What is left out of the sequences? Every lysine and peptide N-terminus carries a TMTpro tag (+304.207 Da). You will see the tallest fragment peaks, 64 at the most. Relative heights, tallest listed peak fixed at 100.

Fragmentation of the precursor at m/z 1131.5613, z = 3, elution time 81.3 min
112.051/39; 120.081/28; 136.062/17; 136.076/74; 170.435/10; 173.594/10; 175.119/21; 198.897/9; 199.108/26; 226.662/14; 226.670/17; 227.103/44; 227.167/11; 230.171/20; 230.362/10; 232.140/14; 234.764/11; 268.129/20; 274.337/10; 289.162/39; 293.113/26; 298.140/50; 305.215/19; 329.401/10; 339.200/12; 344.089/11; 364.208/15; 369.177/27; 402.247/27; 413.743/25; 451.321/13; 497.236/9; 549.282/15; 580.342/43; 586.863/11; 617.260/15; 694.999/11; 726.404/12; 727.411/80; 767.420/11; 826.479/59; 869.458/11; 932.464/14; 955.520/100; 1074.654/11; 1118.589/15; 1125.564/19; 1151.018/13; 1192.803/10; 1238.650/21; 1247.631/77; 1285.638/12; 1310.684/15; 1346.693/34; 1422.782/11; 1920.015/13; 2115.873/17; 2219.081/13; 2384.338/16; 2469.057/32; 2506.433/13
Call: GFAFVEYEVPEAAQLALEQM(+15.99)NSVM(+15.99)LGGR
Conf.: strong, 90%
Lower-ranked matches: none
Formula: C144[13C]7H235N35[15N]2O47S2
Monoisotopic mass: 3391.6753 Da
Mass error: -3.9 ppm
Bond coverage: 12 of 27
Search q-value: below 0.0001
Source protein: Poly(U)-binding-splicing factor PUF60 (PUF60, Q9UHX1)
Residues: 171-198
Species: Homo sapiens
Observed mass: 3391.662 Da
Identified fragments: {"120.081": "imm. F", "136.076": "imm. Y", "175.119": "y1", "199.108": "internal PE-CO", "227.103": "internal PE", "232.140": "y2", "289.162": "y3", "293.113": "internal EY", "298.140": "internal PEA", "305.215": "intact tag", "369.177": "internal PEAA", "402.247": "y4", "497.236": "internal PEAAQ", "549.282": "y5", "580.342": "b3", "727.411": "b4", "826.479": "b5", "932.464": "y9-CH4SO", "955.520": "b6", "1118.589": "b7", "1125.564": "prec-H2O³⁺", "1247.631": "b8", "1346.693": "b9"}

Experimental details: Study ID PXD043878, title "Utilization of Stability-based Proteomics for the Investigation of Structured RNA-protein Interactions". Species: Homo sapiens. Sample conditions: strain: LNCaP; material: nuclear lysate. Enzyme used for proteolysis: trypsin. Which instrument and fragmentation? Orbitrap Exploris 480 and HCD.